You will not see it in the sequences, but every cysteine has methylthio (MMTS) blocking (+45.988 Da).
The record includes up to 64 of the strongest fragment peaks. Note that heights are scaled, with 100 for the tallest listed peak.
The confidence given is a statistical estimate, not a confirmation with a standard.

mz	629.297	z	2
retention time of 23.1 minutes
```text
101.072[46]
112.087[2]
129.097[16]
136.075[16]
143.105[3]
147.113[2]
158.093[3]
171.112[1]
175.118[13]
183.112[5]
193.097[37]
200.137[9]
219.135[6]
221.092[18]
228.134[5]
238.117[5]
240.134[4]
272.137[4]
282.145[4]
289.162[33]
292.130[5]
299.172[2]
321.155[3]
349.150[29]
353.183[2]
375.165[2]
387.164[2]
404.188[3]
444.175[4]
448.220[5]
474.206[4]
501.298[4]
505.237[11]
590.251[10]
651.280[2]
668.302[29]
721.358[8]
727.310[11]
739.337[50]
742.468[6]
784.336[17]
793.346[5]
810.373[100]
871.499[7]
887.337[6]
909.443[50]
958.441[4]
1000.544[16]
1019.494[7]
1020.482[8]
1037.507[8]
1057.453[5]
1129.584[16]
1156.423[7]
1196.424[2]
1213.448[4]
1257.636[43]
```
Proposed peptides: {"GYQVAAYTDNR": "secure"}
Formula: C54H80N16O19; Theoretical neutral mass: 1256.5786 Da; Intensity explained: 69%; Observed mass: 1256.579 Da; Peptide ends: one end was not made by the enzyme
Marked peaks: 175.118: y1, 289.162: y2, 404.188: y3, 505.237: y4, 668.302: y5, 739.337: y6, 810.373: y7, 909.443: y8, 1037.507: y9, 221.092: b2, 349.150: b3, 448.220: b4, 158.093: y1-NH3, 272.137: y2-NH3, 387.164: y3-NH3, 793.346: y7-NH3, 1019.494: y9-H2O, 1020.482: y9-NH3, 193.097: a2, 321.155: a3, 171.112: int. VA, 200.137: int. QV-CO, 228.134: int. QV, 292.130: int. YQ, 299.172: int. QVA, 101.072: imm(Q), 112.087: imm(R-NH3), 136.075: imm(Y)

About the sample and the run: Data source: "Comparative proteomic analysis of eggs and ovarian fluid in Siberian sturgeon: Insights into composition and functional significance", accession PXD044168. The sample derives from Acipenser baerii. Proteolytic enzyme: trypsin. Mass spectrometer: Orbitrap Exploris 480.